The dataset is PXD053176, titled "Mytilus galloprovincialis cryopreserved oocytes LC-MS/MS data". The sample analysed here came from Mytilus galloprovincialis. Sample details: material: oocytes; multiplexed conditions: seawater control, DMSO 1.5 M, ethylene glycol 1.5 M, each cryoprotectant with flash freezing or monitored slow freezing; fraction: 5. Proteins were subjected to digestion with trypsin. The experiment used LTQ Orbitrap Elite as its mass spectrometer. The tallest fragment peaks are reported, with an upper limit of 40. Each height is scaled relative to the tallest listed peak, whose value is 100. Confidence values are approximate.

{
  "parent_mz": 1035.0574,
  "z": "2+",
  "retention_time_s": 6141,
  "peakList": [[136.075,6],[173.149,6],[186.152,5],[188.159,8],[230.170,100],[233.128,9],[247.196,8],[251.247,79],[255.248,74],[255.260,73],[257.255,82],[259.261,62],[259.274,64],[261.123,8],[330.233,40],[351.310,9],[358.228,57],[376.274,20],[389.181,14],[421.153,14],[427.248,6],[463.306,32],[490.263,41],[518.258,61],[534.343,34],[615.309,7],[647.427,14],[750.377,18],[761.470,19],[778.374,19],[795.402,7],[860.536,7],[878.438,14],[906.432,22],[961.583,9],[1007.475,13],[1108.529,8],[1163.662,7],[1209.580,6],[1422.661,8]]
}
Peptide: [+229.1629]-QC[+57.0215]PYQTTTVNIASK[+229.1629], 0.99
Monoisotopic mass: 2068.1029 Da | Precursor mass error: -1.3 ppm | Matched intensity: 53% | Bonds covered: 13 of 13 | Protein: Uncharacterized protein (MGAL_10B058600, A0A8B6F3H4) | Precursor neutral mass: 2068.100 Da
Peaks accounted for: 230.17: cleaved tag, 518.26: b2, 358.23: b1, 490.26: a2, 330.23: a1, 534.34: y3, 463.31: y2, 906.43: b5, 376.27: y1, 761.47: y5, 778.37: b4, 750.38: a4, 647.43: y4, 421.15: internal C[+57.0215]PY, 389.18: internal PYQ, 878.44: a5, 1007.48: b6, 961.58: y7, 1108.53: b7, 860.54: y6, 615.31: b3, 1209.58: b8, 136.08: imm(Y)